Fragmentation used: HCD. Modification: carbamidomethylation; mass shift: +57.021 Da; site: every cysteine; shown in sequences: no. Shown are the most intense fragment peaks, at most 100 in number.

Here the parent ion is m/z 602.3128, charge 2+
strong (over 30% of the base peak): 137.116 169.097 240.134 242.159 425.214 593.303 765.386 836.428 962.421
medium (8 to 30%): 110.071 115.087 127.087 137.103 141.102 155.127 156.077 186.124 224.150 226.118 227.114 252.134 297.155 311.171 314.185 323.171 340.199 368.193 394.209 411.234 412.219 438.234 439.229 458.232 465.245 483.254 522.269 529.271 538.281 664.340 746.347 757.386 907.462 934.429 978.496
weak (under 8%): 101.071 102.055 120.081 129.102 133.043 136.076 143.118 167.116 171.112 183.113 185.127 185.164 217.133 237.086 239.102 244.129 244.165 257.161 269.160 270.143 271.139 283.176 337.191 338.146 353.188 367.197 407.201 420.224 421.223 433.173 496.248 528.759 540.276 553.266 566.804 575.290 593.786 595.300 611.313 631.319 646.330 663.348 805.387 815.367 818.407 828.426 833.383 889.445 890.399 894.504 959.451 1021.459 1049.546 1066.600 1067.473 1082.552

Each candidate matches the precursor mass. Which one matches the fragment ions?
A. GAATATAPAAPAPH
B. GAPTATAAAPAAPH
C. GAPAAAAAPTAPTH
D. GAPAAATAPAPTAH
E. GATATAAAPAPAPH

GAPAAATAPAPTAH, option D. Series b and y, matched ions: 3 for A, 6 for B, 11 for C, 17 for D and 3 for E.

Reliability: 90%
Assigned peaks: 101.071 [a2], 110.071 [H immonium], 141.102 [AP-28 internal], 156.077 [y1], 169.097 [AP internal], 226.118 [b3], 227.114 [y2], 240.134 [APA internal], 244.129 [AAT internal], 252.134 [TAP-18 internal], 269.160 [a4], 270.143 [TAP internal], 297.155 [b4], 311.171 [APAA internal], 340.199 [a5], 367.197 [PAPT internal], 368.193 [b5], 407.201 [y4-18], 411.234 [a6], 412.219 [PAAAT internal], 421.223 [b6-18], 425.214 [y4], 438.234 [PAPTA internal], 439.229 [b6], 483.254 [PAAATA internal], 496.248 [y5], 522.269 [b7-18], 529.271 [y12-18(2+)], 538.281 [y12(2+)], 540.276 [b7], 575.290 [y6-18], 593.303 [y6], 611.313 [b8], 646.330 [y7-18], 664.340 [y7], 765.386 [y8], 818.407 [y9-18], 836.428 [y9], 889.445 [y10-18], 907.462 [y10], 978.496 [y11]